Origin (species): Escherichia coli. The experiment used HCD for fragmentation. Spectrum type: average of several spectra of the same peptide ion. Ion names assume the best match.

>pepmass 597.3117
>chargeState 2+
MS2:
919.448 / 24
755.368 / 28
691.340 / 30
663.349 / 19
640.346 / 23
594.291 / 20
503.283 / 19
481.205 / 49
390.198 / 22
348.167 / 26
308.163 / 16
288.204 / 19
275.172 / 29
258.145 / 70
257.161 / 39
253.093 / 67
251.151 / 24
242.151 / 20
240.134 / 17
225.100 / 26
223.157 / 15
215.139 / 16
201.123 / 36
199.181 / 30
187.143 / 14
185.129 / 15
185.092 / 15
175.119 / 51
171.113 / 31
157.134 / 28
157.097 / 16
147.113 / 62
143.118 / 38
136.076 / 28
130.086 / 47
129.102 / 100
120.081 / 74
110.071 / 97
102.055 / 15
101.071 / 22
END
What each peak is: y1 (147.113); y2 (275.172); y3 (390.198); y4 (503.283); y5 (640.346); y6 (755.368); b6 (691.340); b8 (919.448); y1-H2O (129.102); y1-NH3 (130.086); y2-H2O (257.161); y2-NH3 (258.145); b3-H2O (308.163); a2 (185.092); a6 (663.349); internal DHLN(+0.98) (481.205); imm. Q (101.071); imm. H (110.071)
Hits:
1. Q(-17.03)TLIDHLN(+0.98)QK | confident
Modifications: cyclisation to pyroglutamate on Q1 and deamidation on N8
Share of listed intensity explained: 53%
From protein: Translation initiation factor IF-2 (infB, P0A705)
Protein positions: 43-52
Organism: Escherichia coli